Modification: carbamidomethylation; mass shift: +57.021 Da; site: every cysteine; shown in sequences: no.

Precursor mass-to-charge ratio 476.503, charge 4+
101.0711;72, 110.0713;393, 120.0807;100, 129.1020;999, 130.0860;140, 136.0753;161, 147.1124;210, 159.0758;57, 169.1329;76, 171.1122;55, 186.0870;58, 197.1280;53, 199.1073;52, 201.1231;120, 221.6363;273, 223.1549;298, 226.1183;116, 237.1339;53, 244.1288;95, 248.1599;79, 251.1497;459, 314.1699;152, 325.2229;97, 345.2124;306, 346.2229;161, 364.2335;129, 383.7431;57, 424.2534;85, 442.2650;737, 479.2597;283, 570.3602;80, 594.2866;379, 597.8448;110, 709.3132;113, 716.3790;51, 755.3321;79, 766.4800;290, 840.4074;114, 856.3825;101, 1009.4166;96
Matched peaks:
- 101.0711: imm Q
- 110.0713: imm H
- 129.1020: y1-H2O
- 130.0860: y1-NH3
- 147.1124: y1
- 169.1329: internal-PV-CO
- 171.1122: internal-PT-CO
- 186.0870: internal-GQ
- 197.1280: internal-PV
- 199.1073: internal-PT
- 221.6363: y4++
- 223.1549: a2
- 244.1288: internal-DK
- 248.1599: y2
- 251.1497: b2
- 325.2229: internal-KPV
- 345.2124: y3
- 346.2229: b3-H2O
- 364.2335: b3
- 383.7431: y7++
- 424.2534: y4-H2O
- 442.2650: y4
- 479.2597: b4
- 570.3602: y5
- 594.2866: b5
- 597.8448: y11++
- 709.3132: b6
- 766.4800: y7
- 1009.4166: b9
Call: HLLDDN[Deamidated]GQDKPVKPPTK (98%)
Molecular formula: C83H135N23O28 | Protein match: Calpastatin (CAST, P20810) | Species: Homo sapiens | Measured neutral mass: 1901.983 Da | Order not fixed by the main ion series: H1-L2, G7-D9, P11-V12

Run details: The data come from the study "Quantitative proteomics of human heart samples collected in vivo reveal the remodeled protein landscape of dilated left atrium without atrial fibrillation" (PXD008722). In terms of species, the sample is from Homo sapiens. Proteolytic enzyme: trypsin. Peptides were fragmented with HCD and the spectra were recorded on Q Exactive.